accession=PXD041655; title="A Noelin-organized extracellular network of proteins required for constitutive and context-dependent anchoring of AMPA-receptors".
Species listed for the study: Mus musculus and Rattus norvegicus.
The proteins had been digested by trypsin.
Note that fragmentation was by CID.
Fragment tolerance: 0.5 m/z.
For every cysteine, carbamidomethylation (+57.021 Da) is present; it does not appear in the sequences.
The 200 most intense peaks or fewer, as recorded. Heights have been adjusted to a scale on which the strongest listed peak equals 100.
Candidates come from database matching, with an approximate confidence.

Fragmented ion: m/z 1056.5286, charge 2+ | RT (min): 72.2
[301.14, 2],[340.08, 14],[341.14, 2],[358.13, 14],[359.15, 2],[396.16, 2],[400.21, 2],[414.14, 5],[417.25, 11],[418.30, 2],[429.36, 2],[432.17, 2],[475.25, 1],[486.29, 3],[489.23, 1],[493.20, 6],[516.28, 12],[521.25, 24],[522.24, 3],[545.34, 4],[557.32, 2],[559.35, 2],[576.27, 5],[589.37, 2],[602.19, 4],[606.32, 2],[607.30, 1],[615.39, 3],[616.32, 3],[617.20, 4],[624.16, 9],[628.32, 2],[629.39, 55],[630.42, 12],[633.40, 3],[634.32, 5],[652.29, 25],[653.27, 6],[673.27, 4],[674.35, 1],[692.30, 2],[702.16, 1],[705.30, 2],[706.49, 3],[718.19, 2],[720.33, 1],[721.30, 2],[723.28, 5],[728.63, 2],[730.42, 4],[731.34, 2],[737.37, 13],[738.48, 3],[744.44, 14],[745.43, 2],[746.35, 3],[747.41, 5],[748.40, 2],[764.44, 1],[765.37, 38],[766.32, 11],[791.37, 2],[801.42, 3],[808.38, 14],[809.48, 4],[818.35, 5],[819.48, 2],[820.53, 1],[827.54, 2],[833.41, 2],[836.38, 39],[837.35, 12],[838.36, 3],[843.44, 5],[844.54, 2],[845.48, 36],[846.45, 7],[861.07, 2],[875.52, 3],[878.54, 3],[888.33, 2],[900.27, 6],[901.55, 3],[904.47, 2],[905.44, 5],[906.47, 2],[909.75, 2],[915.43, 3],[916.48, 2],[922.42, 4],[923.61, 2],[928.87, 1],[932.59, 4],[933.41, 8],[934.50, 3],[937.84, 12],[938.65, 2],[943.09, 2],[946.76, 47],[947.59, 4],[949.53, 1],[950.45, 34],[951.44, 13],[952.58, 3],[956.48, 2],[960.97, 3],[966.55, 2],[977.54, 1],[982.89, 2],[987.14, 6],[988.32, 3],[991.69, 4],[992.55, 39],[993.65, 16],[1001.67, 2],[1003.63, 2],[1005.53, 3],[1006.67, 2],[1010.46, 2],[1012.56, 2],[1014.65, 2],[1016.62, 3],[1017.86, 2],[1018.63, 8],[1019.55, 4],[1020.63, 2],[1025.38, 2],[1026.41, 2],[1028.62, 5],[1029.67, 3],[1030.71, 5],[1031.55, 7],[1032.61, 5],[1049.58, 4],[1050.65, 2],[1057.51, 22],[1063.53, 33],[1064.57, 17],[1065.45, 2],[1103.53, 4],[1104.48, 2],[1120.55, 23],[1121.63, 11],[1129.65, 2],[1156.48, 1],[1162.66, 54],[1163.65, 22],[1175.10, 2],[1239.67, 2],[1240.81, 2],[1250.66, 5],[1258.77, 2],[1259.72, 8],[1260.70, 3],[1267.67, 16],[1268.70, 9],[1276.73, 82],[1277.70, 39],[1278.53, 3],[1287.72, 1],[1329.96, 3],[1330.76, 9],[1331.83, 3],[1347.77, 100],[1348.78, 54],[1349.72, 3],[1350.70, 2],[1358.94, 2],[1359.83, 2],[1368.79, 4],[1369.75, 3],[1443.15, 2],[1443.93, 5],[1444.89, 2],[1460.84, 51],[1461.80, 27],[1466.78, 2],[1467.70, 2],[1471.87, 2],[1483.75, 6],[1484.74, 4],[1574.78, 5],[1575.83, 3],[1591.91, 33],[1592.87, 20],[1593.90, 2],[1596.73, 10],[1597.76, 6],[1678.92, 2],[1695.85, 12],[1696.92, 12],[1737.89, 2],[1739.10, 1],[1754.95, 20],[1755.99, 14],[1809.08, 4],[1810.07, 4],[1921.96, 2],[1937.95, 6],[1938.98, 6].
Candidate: GYHYMLANLGFTDIVLER
Confidence: confident
PTMs: none
Formula: C97H146N24O27S
Theoretical neutral mass: 2111.0510 Da
Error: -4.0 ppm
Explained intensity: 78%
Bonds covered: 16 of 17
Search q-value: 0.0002
From protein: Glutamate receptor 3 (Gria3, Q9Z2W9)
Protein positions: 236-253
Species: Mus musculus
Observed mass: 2111.043 Da
Order taken from the database: G1-Y2
Fragment assignments: 340.08 is b3-H2O; 358.13 is b3; 359.15 is b3 isotope; 417.25 is y3; 418.30 is y3 isotope; 493.20 is a4; 516.28 is y4; 521.25 is b4; 522.24 is b4 isotope; 629.39 is y5; 630.42 is y5 isotope; 652.29 is b5; 653.27 is b5 isotope; 737.37 is a6; 744.44 is y6; 745.43 is y6 isotope; 747.41 is b6-H2O; 748.40 is b6-H2O isotope; 765.37 is b6; 766.32 is b6 isotope; 808.38 is a7; 818.35 is b7-H2O; 819.48 is b7-H2O isotope; 836.38 is b7; 837.35 is b7 isotope; 845.48 is y7; 846.45 is y7 isotope; 922.42 is a8; 933.41 is b8-NH3; 934.50 is b8-NH3 isotope; 946.76 is y16 2+; 950.45 is b8; 951.44 is b8 isotope; 992.55 is y8; 993.65 is y8 isotope; 1031.55 is y9-H2O; 1049.58 is y9; 1050.65 is y9 isotope; 1063.53 is b9; 1064.57 is b9 isotope; 1103.53 is b10-NH3; 1104.48 is b10-NH3 isotope; 1120.55 is b10; 1121.63 is b10 isotope; 1162.66 is y10; 1163.65 is y10 isotope; 1250.66 is b11-NH3; 1259.72 is y11-NH3; 1260.70 is y11-NH3 isotope; 1267.67 is b11; 1268.70 is b11 isotope; 1276.73 is y11; 1277.70 is y11 isotope; 1330.76 is y12-NH3; 1331.83 is y12-NH3 isotope; 1347.77 is y12; 1348.78 is y12 isotope; 1368.79 is b12; 1369.75 is b12 isotope; 1460.84 is y13; 1461.80 is y13 isotope; 1483.75 is b13; 1484.74 is b13 isotope; 1591.91 is y14; 1592.87 is y14 isotope; 1596.73 is b14; 1597.76 is b14 isotope; 1695.85 is b15; 1696.92 is b15 isotope; 1737.89 is y15-NH3; 1754.95 is y15; 1755.99 is y15 isotope; 1809.08 is b16; 1810.07 is b16 isotope; 1937.95 is b17; 1938.98 is b17 isotope